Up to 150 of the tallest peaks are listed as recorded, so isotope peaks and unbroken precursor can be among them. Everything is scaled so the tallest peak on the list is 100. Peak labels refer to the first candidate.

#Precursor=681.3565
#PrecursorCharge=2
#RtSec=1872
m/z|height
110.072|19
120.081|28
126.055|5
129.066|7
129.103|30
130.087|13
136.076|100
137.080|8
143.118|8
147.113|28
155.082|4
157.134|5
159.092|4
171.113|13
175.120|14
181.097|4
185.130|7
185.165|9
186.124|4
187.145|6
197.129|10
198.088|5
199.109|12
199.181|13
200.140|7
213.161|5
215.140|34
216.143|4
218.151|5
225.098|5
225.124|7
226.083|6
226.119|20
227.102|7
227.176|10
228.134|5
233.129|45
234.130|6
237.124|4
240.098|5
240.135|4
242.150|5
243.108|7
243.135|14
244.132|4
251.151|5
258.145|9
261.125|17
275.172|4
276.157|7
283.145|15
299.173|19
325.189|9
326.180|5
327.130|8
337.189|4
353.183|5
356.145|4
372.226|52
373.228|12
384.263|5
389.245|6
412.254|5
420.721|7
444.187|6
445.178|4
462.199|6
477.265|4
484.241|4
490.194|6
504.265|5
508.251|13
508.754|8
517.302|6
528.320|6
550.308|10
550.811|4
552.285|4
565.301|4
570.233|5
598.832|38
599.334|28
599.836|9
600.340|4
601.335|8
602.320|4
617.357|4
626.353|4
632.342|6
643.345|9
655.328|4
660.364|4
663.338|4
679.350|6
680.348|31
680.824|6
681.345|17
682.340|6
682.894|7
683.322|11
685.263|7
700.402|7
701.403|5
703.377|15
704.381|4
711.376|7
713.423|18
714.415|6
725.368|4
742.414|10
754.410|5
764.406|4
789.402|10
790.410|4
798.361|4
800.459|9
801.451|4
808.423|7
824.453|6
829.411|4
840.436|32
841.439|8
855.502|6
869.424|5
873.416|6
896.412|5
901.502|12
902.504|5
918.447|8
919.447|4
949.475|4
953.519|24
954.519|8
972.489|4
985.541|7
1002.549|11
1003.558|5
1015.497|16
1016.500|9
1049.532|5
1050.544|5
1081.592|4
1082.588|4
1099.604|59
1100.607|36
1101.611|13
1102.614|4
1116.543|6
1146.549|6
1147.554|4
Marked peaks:
147.11 → y1 +K
275.17 → y2 +Q
372.23 → y3 +P
528.32 → y5 +GV
643.35 → y6 +N(deam)
742.41 → y7 +V
855.50 → y8 +L
243.11 → b2 +QN
129.10 → y1-H2O
130.09 → y1-NH3
258.15 → y2-NH3
225.10 → b2-H2O
226.08 → b2-NH3
327.13 → b3-NH3
490.19 → b4-NH3
873.42 → b8-H2O
972.49 → b9-H2O
325.19 → int. VPQ
136.08 → Imm-Y
137.08 → Imm-Y iso1
373.23 → y3 iso1
Sequence: QNTYLVN(deam)GVPQK [99%]
Modifications: deamidation on N7 | Chemical formula: C60H96N16O20 | Theoretical neutral mass: 1360.6987 Da | Precursor mass error: -0.2 ppm | Share of listed intensity explained: 22% | Cleavages seen: 8 of 11 | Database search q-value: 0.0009 | Neutral mass: 1360.698 Da | Residues the ladder does not order: Q1-N2, T3-Y4, G8-V9

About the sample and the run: Digestion enzyme: trypsin. Which fragmentation method? HCD.